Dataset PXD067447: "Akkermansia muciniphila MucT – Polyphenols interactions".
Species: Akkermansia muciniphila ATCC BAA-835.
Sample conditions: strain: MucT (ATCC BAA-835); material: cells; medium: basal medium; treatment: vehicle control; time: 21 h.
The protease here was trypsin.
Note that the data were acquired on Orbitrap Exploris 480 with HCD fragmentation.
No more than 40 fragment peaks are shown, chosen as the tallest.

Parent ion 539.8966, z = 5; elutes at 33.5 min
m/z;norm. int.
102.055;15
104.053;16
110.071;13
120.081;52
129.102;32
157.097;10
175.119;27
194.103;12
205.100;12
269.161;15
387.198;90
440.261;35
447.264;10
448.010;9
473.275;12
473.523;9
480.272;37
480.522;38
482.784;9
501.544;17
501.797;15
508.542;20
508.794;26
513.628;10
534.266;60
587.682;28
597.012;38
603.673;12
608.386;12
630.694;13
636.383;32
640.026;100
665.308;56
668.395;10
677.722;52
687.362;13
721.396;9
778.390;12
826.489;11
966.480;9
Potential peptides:
1. SRPVPVKEAAALYRLHELMFPDR (high, 99%)
Mods: none; Elemental formula: C122H195N35O32S; Precursor mass error: +1.4 ppm; Explained intensity: 69%; Cleavages seen: 13 of 22; Protein's organism: Akkermansia muciniphila; Observed mass: 2694.447 Da
Fragment ions: 102.06 [immonium E], 104.05 [immonium M], 110.07 [immonium H], 120.08 [immonium F], 175.12 [y1], 194.10 [y3++], 269.16 [b5++], 387.20 [y3], 440.26 [b4], 447.26 [b8++], 482.78 [b9++], 513.63 [b14+++], 534.27 [y4], 597.01 [b16+++], 608.39 [a6], 636.38 [b6], 640.03 [b17+++], 665.31 [y5], 677.72 [b18+++], 687.36 [y17+++], 721.40 [b19+++], 778.39 [y6], 826.49 [b15++]